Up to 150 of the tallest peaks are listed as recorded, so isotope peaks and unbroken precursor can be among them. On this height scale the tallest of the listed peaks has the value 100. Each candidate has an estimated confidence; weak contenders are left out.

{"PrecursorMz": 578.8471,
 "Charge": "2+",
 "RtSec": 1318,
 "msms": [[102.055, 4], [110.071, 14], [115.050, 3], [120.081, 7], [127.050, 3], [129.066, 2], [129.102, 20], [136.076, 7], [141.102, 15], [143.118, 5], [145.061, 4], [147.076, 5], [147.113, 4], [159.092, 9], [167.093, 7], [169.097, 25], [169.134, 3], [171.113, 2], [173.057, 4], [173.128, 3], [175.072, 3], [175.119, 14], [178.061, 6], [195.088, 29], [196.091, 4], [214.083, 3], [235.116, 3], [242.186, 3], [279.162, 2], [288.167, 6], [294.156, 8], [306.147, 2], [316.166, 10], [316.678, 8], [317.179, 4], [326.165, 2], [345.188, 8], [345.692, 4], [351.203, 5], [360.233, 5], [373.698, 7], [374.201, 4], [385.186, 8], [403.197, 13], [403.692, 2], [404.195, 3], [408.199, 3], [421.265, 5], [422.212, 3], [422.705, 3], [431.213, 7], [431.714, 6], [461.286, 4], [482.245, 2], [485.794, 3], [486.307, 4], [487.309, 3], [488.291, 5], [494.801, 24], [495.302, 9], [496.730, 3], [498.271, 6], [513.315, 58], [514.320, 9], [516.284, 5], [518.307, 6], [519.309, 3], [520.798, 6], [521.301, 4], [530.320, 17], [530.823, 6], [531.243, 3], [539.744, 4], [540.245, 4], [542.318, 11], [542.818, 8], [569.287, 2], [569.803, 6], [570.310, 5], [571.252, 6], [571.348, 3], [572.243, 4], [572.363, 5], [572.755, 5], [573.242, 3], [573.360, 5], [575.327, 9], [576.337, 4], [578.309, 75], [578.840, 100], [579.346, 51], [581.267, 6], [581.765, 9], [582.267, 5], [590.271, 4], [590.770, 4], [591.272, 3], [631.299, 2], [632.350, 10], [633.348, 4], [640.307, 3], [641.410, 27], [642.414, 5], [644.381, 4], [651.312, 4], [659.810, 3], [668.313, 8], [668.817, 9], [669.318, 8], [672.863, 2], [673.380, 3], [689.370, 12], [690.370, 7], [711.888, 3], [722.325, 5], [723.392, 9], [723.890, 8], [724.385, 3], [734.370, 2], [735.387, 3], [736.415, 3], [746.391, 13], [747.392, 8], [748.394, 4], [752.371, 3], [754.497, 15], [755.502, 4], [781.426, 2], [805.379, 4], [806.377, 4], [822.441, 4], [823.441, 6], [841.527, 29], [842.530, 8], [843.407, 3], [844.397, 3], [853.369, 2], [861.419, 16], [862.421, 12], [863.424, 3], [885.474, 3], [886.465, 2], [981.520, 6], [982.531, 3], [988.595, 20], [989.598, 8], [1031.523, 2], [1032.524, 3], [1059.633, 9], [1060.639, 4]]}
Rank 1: PAFSLKPVAAR
Estimated probability: 99%
Alternative assignments: -
Chemical formula: C54H89N15O13; Cleavages seen: 7 of 10; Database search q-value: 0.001; Protein: Phosphoglycerate kinase (pgk, B2UKW8); Residues: 69-79; Protein's organism: Akkermansia muciniphila; Neutral mass: 1155.680 Da; Cleavage: one end was not made by the enzyme
What each peak is:
* 120.081 = immonium F
* 141.102 = a2
* 143.118 = VA-CO internal
* 169.097 = b2
* 171.113 = VA internal
* 175.119 = y1
* 242.186 = LK internal
* 288.167 = a3
* 306.147 = AFS internal
* 316.166 = b3
* 385.186 = b4-H2O
* 403.197 = b4
* 421.265 = y8(2+)
* 485.794 = y9-H2O(2+)
* 488.291 = a5
* 494.801 = y9(2+)
* 495.302 = y9(2+) isotope
* 498.271 = b5-H2O
* 513.315 = y5
* 514.320 = y5 isotope
* 516.284 = b5
* 530.320 = y10(2+)
* 530.823 = y10(2+) isotope
* 641.410 = y6
* 642.414 = y6 isotope
* 644.381 = b6
* 754.497 = y7
* 755.502 = y7 isotope
* 841.527 = y8
* 842.530 = y8 isotope
* 988.595 = y9
* 989.598 = y9 isotope
* 1059.633 = y10
* 1060.639 = y10 isotope

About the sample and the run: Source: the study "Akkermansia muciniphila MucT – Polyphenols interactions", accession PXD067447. The sample was taken from Akkermansia muciniphila ATCC BAA-835. The sample: strain: MucT (ATCC BAA-835); material: cells; medium: basal medium; treatment: vehicle control; time: 12 h. Protein digestion was performed with trypsin. These are HCD spectra acquired on Orbitrap Exploris 480.